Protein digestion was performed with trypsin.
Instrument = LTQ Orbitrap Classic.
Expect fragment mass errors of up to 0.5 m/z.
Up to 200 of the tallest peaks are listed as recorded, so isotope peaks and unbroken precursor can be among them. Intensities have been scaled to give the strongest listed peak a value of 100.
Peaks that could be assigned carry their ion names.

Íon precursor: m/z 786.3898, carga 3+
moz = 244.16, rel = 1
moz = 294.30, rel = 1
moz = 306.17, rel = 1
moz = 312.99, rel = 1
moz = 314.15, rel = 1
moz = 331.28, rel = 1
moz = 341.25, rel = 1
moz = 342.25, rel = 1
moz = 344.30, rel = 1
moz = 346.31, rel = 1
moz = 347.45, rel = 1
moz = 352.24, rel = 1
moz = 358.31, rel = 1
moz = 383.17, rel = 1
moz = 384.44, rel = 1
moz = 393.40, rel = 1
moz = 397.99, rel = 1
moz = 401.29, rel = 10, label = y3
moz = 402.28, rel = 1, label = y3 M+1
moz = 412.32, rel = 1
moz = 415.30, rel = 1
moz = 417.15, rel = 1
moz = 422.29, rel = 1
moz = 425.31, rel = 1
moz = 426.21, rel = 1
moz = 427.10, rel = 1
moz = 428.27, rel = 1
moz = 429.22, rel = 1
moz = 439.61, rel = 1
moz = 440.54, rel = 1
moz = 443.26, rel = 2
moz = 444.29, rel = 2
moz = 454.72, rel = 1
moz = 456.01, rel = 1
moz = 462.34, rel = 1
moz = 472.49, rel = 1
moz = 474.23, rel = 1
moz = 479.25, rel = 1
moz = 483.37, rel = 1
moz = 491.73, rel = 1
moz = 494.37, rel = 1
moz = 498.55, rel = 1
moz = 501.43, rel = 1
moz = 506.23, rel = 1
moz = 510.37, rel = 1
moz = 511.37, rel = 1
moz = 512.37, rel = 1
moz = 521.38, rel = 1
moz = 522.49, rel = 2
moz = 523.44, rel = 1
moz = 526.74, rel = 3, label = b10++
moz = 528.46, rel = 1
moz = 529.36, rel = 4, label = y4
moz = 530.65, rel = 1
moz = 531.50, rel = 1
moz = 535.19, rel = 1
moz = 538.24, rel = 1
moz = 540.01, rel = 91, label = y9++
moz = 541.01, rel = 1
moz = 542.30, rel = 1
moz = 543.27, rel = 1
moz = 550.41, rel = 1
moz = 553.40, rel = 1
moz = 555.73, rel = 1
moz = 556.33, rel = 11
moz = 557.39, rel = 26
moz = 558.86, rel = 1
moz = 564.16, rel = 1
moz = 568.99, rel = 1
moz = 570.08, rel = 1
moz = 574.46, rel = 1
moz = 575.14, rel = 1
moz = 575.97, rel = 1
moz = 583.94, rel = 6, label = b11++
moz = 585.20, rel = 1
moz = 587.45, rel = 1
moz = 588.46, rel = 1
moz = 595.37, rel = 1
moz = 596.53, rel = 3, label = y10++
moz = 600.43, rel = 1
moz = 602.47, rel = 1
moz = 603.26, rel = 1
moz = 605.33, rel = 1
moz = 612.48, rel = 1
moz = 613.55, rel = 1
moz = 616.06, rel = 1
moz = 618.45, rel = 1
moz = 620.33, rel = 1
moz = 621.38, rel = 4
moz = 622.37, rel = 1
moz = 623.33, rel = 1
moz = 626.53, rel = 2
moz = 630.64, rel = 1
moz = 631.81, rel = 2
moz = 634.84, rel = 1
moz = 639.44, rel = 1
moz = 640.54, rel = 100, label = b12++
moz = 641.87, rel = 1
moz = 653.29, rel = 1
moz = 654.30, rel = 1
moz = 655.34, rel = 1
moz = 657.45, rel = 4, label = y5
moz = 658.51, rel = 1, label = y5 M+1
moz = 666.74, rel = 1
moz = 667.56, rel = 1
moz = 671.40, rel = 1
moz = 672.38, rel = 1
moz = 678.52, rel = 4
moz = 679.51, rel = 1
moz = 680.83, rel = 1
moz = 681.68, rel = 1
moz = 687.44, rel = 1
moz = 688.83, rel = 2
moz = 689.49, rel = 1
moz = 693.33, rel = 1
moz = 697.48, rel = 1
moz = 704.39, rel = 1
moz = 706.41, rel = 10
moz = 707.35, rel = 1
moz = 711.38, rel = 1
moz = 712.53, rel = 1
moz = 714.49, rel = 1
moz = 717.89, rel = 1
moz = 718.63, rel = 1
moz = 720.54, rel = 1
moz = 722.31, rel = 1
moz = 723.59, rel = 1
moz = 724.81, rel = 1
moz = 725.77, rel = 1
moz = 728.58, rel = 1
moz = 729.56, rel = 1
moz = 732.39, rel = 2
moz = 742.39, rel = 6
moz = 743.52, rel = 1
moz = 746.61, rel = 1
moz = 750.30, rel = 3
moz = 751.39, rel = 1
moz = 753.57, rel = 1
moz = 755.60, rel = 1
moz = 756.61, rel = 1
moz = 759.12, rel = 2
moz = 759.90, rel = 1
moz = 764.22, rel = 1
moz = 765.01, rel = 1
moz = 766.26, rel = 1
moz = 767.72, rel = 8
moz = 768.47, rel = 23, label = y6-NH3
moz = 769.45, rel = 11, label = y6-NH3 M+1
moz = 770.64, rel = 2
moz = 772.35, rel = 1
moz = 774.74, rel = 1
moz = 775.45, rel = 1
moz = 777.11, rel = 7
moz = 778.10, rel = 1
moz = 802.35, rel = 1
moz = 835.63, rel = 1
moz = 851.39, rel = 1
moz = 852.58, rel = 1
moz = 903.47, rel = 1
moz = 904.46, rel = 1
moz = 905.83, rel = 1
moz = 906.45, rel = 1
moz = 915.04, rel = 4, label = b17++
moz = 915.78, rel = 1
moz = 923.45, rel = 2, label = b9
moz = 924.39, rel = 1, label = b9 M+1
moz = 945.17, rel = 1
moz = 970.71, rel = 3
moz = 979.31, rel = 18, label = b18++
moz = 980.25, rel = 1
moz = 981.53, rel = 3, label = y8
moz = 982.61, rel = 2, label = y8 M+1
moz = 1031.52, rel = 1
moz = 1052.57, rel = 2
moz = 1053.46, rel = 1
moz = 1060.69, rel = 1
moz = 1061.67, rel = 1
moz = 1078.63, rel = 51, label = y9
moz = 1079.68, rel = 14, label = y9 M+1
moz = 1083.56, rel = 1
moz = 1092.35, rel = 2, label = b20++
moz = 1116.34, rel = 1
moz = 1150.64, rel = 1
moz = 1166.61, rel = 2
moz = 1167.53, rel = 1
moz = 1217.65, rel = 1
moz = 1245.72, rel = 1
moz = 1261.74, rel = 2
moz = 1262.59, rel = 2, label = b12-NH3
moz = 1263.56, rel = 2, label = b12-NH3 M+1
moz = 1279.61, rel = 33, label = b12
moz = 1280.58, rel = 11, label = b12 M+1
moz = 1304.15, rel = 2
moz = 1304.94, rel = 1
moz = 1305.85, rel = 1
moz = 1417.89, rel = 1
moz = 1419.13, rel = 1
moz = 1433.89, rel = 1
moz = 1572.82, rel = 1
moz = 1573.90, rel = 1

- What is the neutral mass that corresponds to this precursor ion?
  Neutral mass = 3 × (m/z − 1.00728) = 2356.148 Da.

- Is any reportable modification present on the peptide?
  None.

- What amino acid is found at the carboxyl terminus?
  R, arginine.

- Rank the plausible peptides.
  PAQQQNNAAENLPPVQQQPER
Match confidence: very high